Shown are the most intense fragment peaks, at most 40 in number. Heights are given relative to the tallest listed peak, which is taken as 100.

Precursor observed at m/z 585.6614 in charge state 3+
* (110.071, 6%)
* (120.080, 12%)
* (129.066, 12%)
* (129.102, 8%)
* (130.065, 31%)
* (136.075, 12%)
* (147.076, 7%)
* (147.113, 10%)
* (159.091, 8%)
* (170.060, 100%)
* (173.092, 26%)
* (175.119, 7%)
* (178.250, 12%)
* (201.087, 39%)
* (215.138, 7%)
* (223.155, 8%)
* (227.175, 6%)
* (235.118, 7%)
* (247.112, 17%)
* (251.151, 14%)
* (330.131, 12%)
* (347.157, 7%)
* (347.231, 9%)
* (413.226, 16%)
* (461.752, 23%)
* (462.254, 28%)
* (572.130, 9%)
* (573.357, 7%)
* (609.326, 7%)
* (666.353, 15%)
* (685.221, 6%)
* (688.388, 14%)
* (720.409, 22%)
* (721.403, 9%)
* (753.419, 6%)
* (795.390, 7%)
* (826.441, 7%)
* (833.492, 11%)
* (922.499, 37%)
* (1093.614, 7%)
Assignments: [(175.119, "y1 +R"), (573.357, "y4 +LVW"), (688.388, "y5 +D"), (413.226, "y6++ +H"), (922.499, "y7 +P"), (461.752, "y7++"), (251.151, "b2 +HL"), (720.409, "b7"), (833.492, "b8 +I"), (223.155, "a2"), (110.071, "Imm-H"), (159.091, "Imm-W")]
Rank 1: HLGELLGIPHDLVWR
Match probability: 0.99
Modifications: none
Elemental formula: C82H127N23O20
Theoretical neutral mass: 1753.9628 Da
Intensity explained: 28%
Bond coverage: 7 of 14
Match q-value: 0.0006
Precursor neutral mass: 1753.962 Da

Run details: Yeast (Saccharomyces cerevisiae) strains expressing HA-tagged Tom40 or a Tom40-18 variant were compared with a pdr5-deletion strain carrying the empty p426-ADH vector, four replicates each. The design likely probes proteins associated with the mitochondrial outer membrane translocase Tom40. Conditions of this sample: organism: Saccharomyces cerevisiae. The enzyme used for digestion was trypsin. Ions fragmented via HCD.